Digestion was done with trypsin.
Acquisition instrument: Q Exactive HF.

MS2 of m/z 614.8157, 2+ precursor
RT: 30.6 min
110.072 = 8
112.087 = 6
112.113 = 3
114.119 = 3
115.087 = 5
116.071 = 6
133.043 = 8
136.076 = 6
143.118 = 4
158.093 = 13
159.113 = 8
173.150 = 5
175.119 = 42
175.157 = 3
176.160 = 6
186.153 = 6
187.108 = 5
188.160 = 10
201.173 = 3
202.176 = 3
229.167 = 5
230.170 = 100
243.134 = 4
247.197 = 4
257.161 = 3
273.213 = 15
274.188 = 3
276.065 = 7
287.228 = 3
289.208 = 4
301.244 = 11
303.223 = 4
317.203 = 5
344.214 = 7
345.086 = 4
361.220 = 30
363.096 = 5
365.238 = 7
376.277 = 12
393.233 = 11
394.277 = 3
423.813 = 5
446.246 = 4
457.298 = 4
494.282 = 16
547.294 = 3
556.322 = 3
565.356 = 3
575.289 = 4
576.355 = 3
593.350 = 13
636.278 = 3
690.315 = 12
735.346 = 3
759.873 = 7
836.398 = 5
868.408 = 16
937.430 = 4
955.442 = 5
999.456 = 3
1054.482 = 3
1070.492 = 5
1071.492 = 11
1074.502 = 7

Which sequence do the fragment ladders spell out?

Precursor m/z 614.8157, charge 2+, neutral mass 1227.617 Da.

y-ion series, C-terminus onward, starting at 19.018 (water plus a proton):
y1 175.119: +156.101 = R
y2 274.188: +99.069 = V
y3 361.220: +87.032 = S
y5 636.278: +275.058 = a gap that fits C(+57.02) + D (order open)
y6 735.346: +99.068 = V
y7 836.398: +101.052 = T
MH+ - last y ion: 392.23 = Y with the terminal +229.16

b series, N-terminal residue first, counted from a proton (1.007):
b1 393.233: +392.226 = Y with the terminal +229.16
b2 494.282: +101.049 = T
b3 593.350: +99.068 = V
b5 868.408: +275.058 = a gap that fits C(+57.02) + D (order open)
b6 955.442: +87.034 = S
Difference between MH+ less water and the last b ion: 255.17 = a gap that fits R + V (order open)

Combined: [+229.1629]-YTV[275.058 Da]SVR. These steps give only the mass of each gap.

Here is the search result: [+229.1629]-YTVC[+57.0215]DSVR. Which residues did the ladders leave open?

The gap of 275.058 is C[+57.0215]D, calculated 275.058.
Peptide mass: 1227.612 Da (calculated).

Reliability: near certain
Explained peaks: [(175.119, "y1"), (274.188, "y2"), (361.220, "y3"), (636.278, "y5"), (735.346, "y6"), (836.398, "y7"), (393.233, "b1"), (494.282, "b2"), (593.350, "b3"), (868.408, "b5"), (955.442, "b6"), (158.093, "y1-NH3"), (257.161, "y2-NH3"), (937.430, "b6-H2O"), (365.238, "a1"), (565.356, "a3"), (345.086, "C[+57.0215]DS-H2O internal"), (363.096, "C[+57.0215]DS internal"), (112.087, "R-NH3 immonium"), (133.043, "C(cam) immonium"), (136.076, "Y immonium"), (230.170, "whole tag")]